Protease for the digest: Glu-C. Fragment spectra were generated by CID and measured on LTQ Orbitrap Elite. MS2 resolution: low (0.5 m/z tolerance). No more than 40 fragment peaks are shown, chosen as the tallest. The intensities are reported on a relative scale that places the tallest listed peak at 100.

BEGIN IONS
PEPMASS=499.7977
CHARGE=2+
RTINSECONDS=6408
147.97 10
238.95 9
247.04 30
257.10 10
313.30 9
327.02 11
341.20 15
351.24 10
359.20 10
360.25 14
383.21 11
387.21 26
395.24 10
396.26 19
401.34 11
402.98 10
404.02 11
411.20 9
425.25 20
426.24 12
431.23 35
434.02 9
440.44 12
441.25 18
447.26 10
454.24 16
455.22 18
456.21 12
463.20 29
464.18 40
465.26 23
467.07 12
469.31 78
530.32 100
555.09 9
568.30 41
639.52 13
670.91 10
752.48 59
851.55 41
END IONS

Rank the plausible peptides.
AGALGVVAIVE (0.99)

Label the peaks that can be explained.
y5 at 530.32, b6 at 469.31, b9 at 752.48, b7 at 568.30, b10 at 851.55, y4 at 431.23, y2 at 247.04, a6 at 441.25, y3 at 360.25, b8 at 639.52, y1 at 147.97, b4 at 313.30